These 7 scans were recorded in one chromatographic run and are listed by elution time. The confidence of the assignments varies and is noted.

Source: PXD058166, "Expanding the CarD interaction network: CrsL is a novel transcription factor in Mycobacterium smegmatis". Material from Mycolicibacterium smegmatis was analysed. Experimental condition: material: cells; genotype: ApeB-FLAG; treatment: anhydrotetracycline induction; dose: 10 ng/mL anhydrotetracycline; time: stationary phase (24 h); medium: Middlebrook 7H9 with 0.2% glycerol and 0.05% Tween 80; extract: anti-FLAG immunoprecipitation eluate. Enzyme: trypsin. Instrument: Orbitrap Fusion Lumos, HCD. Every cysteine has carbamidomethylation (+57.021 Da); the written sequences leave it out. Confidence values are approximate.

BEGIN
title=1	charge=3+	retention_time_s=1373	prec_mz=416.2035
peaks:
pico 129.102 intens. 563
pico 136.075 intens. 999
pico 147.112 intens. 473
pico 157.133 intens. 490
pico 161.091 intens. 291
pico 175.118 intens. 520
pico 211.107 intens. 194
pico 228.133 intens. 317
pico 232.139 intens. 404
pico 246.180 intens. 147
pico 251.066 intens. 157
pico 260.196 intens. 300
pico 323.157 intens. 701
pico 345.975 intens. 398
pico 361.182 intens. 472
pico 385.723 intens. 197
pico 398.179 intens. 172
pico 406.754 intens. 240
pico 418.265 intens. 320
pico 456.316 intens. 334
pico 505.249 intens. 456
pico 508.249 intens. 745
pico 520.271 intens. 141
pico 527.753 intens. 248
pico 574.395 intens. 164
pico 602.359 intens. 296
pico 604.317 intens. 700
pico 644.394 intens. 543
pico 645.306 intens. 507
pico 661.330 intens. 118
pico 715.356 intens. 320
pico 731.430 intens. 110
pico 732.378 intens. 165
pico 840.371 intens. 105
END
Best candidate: unknown
Measured neutral mass: 1245.589 Da

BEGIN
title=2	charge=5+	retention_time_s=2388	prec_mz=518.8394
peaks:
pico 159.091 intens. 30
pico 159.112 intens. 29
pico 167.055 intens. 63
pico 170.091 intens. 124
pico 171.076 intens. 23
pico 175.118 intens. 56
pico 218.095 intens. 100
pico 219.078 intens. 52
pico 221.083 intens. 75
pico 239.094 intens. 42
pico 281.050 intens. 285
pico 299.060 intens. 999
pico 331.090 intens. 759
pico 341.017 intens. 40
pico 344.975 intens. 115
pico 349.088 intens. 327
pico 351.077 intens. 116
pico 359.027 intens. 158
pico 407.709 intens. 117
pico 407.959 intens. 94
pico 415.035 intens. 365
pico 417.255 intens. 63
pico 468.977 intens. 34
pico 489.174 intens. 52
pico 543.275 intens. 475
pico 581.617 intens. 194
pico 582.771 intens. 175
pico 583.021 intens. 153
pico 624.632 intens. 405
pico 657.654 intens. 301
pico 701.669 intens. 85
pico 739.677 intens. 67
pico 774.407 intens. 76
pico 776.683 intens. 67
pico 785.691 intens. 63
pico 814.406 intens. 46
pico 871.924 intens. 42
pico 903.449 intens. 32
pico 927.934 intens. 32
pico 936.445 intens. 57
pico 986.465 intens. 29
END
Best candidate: not identified
Measured neutral mass: 2589.161 Da

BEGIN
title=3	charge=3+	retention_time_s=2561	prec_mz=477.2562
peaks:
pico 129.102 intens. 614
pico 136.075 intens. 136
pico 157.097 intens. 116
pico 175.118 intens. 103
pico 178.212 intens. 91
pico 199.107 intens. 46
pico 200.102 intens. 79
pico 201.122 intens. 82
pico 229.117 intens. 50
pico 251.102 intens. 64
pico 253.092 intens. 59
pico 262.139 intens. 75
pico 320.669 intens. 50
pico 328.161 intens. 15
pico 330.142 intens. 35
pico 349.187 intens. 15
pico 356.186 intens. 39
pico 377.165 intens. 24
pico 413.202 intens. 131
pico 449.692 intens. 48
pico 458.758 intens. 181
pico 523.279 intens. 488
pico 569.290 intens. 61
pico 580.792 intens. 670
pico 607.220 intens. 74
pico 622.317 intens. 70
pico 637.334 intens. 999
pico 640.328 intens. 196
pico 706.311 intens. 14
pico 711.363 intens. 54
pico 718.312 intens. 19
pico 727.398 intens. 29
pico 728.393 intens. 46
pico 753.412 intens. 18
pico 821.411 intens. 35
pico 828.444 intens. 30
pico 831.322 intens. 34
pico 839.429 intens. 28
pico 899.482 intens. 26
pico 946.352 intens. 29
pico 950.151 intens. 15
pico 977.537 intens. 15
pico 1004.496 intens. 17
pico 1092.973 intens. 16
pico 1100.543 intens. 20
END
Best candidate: GVLDEATGRWGLR (90%)
Explained intensity: 67%
Bonds covered: 5 of 12
Source protein: SPFH domain/band 7 family protein (MSMEI_3074, I7FLD9)
Protein's organism: Mycolicibacterium smegmatis
Measured neutral mass: 1428.747 Da
Peaks accounted for: 175.118 [y1 +R] | 458.758 [y8²⁺] | 523.279 [y9²⁺ +E] | 580.792 [y10²⁺ +D] | 637.334 [y11²⁺ +L] | 157.097 [b2 +GV] | 727.398 [y6-NH3] | 828.444 [y7-NH3] | 899.482 [y8-NH3] | 129.102 [a2] | 201.122 [internal LD-CO] | 229.117 [internal LD]

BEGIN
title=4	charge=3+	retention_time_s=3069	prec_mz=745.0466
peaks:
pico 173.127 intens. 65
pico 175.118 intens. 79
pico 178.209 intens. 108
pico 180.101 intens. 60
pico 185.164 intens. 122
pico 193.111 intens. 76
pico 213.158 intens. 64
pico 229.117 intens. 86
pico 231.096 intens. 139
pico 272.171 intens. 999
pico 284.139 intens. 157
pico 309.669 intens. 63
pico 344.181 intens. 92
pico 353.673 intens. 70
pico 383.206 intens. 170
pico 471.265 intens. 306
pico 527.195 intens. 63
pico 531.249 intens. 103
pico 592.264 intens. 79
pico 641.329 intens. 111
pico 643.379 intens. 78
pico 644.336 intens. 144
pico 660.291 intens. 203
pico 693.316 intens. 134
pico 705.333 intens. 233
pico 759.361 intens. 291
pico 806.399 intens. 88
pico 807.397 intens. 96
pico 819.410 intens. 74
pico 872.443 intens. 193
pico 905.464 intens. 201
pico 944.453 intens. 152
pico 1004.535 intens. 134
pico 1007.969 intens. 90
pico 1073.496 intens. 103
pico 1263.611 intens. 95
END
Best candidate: EVADKLVFMDGGVIVESGDPR (90%)
Explained intensity: 37%
Bonds covered: 7 of 20
Measured neutral mass: 2232.118 Da
Peaks accounted for: 175.118 [y1 +R] | 272.171 [y2 +P] | 531.249 [y5 +SGD] | 660.291 [y6 +E] | 759.361 [y7 +V] | 872.443 [y8 +I] | 229.117 [b2 +EV]

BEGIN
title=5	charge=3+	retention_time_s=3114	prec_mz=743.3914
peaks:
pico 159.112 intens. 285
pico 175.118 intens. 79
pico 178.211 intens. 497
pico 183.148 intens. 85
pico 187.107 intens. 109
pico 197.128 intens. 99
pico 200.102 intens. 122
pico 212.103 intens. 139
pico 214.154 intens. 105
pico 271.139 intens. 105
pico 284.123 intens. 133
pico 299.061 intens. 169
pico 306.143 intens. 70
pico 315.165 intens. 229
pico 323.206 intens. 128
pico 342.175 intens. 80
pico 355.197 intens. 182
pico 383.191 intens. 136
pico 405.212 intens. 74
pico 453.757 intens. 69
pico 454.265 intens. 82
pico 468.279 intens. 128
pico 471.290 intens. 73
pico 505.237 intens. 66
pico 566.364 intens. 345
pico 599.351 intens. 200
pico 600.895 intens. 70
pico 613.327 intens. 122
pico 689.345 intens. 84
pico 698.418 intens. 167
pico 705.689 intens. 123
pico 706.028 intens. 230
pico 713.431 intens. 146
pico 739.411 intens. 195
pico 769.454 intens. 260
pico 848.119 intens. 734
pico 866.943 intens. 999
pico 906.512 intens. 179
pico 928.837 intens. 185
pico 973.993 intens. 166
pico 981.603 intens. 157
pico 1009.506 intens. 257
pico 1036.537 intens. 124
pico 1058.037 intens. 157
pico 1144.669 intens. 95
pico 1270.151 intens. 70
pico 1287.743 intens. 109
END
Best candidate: LPADVPVYGLERVEGSIEER (90%)
Explained intensity: 28%
Bonds covered: 5 of 19
Measured neutral mass: 2227.152 Da
Peaks accounted for: 175.118 [y1 +R] | 866.943 [y15²⁺] | 973.993 [y17²⁺ +DV] | 1009.506 [y18²⁺ +A] | 1058.037 [y19²⁺ +P] | 705.689 [y19³⁺] | 183.148 [a2] | 284.123 [internal PAD] | 383.191 [internal PADV] | 706.028 [y19³⁺+i]
Further peaks fit a co-eluting peptide: AQAAYVLAVPVIDR, charge 2, m/z 743.43; its peaks: 200.102 [b2] | 271.139 [b3] | 342.175 [b4] | 505.237 [b5] | 599.351 [y5] | 698.418 [y6] | 769.454 [y7] | 981.603 [y9] | 1144.669 [y10]

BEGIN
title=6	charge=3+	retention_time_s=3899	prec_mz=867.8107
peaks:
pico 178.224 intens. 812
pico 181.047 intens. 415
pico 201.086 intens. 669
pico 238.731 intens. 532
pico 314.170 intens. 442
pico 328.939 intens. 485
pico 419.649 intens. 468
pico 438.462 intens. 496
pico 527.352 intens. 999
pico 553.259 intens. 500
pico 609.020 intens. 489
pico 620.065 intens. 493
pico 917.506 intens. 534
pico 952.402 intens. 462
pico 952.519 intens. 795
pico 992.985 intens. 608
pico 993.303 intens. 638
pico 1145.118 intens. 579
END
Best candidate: AELVDAVAGPEHLQTLTDTLPGLLK (60%) or something unlisted (40%)
Measured neutral mass: 2600.410 Da
Peaks accounted for: 527.352 [y5] | 952.519 [y18²⁺] | 201.086 [b2 +AE] | 314.170 [b3 +L]

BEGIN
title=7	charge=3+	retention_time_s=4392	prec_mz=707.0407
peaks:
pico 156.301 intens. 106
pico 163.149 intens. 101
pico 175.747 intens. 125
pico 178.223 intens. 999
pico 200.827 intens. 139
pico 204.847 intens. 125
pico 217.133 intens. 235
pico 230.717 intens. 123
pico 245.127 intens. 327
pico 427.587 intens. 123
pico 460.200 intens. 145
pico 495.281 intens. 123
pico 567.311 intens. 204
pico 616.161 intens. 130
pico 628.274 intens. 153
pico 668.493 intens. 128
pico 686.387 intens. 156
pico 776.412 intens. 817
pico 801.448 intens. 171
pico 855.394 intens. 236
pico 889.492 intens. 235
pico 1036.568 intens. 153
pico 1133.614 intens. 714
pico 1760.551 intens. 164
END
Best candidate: QTVADMVQLPFIGSAISDVK (60%) or something unlisted (40%)
Measured neutral mass: 2118.100 Da
Peaks accounted for: 776.412 [y8] | 889.492 [y9 +I] | 1036.568 [y10 +F] | 1133.614 [y11 +P] | 567.311 [y11²⁺] | 628.274 [b6-H2O] | 855.394 [b8-H2O] | 217.133 [internal PF-CO] | 245.127 [internal PF]